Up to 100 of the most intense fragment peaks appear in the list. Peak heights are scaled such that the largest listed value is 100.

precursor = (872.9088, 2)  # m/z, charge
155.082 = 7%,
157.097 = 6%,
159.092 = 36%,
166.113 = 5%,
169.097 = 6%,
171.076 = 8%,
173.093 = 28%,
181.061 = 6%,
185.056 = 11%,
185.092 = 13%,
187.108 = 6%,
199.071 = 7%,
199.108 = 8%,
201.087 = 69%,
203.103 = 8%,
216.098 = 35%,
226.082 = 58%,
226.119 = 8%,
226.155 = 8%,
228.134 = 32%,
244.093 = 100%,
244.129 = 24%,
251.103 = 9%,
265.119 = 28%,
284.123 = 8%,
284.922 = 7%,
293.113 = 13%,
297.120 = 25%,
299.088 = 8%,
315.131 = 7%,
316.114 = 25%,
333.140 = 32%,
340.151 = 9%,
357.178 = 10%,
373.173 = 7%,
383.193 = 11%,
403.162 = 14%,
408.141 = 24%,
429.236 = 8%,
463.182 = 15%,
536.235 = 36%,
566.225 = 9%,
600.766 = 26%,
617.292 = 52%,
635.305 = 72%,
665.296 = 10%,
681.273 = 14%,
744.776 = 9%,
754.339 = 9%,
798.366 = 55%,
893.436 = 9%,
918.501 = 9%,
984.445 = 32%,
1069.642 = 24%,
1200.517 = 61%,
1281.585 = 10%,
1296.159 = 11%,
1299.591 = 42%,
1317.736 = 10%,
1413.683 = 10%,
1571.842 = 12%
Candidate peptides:
1. YEDKVYWTDVINEA (0.99)
PTMs: none
Formula: C80H113N17O27
Precursor error: +2.2 ppm
Matched intensity: 72%
Backbone bonds with an ion: 9 of 13
Source protein: Low-density lipoprotein receptor (Ldlr, P35951)
Neutral mass: 1743.803 Da
Peak labels:
y3+: 333.14
b2+: 293.11
b3+: 408.14
b4+: 536.24
b5+: 635.31
b6+: 798.37
b7+: 984.45
b9+: 1200.52
b9++: 600.77
b10+: 1299.59
y2-H2O+: 201.09
y3-H2O+: 315.13
y3-NH3+: 316.11
b5-H2O+: 617.29
b10-H2O+: 1281.59
a2+: 265.12
internal-NE-CO: 216.10
internal-NE-H2O: 226.08
internal-IN: 228.13
internal-NE: 244.09
internal-DK: 244.13
internal-INE: 357.18
internal-EDK: 373.17
internal-WTD: 403.16
internal-TDVI: 429.24
internal-YWTD: 566.23
W immonium: 159.09

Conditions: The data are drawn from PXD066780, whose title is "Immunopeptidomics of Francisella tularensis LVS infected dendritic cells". These are peptides measured without any protease digest. What were the spectra measured on? Q Exactive.